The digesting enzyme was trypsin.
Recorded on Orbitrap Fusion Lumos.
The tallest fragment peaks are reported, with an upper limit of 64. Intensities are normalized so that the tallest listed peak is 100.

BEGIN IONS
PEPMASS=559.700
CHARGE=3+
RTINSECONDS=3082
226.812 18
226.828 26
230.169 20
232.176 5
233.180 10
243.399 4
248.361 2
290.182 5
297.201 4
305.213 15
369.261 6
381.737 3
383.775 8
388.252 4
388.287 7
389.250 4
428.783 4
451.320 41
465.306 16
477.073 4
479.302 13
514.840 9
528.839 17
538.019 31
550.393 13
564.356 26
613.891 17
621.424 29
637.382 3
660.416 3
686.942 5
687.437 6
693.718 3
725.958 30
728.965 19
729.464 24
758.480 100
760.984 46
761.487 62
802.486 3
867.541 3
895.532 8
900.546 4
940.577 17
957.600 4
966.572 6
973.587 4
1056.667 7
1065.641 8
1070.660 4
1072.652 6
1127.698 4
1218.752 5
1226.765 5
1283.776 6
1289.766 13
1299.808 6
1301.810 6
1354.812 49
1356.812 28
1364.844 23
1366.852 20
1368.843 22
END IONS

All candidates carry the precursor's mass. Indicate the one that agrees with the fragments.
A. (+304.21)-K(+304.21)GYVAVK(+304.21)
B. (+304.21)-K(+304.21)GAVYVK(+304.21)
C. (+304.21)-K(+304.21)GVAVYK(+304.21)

A
How many b and y ions match? 13 for A, 8 for B and 5 for C.

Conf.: 0.95
Fragment annotation:
305.213  tag ion
369.261  b1^2+
451.320  y1
479.302  b3^2+
528.839  b4^2+
550.393  y2
564.356  b5^2+
613.891  b6^2+
621.424  y3
940.577  y6
957.600  b3
1056.667  b4
1127.698  b5
1226.765  b6